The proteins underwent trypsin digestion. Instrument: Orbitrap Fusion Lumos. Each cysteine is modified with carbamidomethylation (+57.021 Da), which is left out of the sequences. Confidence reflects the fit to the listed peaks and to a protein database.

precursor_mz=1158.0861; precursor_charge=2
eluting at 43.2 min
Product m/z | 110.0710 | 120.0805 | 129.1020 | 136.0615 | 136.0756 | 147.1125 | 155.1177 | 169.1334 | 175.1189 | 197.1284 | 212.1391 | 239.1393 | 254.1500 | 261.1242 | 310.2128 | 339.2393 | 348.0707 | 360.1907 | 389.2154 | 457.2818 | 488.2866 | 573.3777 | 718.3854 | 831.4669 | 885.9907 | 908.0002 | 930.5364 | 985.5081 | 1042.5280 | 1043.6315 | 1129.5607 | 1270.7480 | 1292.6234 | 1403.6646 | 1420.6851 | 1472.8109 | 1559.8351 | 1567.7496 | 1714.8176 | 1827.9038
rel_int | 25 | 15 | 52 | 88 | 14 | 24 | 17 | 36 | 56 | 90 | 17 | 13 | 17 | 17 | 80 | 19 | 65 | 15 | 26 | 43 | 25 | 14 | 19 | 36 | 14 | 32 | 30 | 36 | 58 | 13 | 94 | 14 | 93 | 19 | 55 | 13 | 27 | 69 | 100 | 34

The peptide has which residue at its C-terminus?
Arginine, R.

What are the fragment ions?
175.1189 y1 | 985.5081 y9 | 1042.5280 y10 | 1129.5607 y11 | 1292.6234 y12 | 1420.6851 y13 | 1567.7496 y14 | 1714.8176 y15 | 389.2154 b3 | 488.2866 b4 | 1827.9038 b16 | 1403.6646 y13-NH3 | 169.1334 int(PV-CO) | 197.1284 int(PV) | 261.1242 int(YP) | 310.2128 int(PVI) | 360.1907 int(YPV) | 457.2818 int(PVIF) | 120.0805 immonium F | 136.0756 immonium Y

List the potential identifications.
* KYPVIFFQYSGPGSQQVVDR	90%

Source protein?
S9 family peptidase (CUB97_08910, A0A2M8MAU8), residues 504 to 523 (shared; other genes: 14).

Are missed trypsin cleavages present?
Uncut after K1; total 1.

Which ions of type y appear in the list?
y1, y9, y10, y11, y12, y13, y14 and y15.

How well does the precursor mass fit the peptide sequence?
The expected m/z is 1158.0946, making the error -7.3 ppm.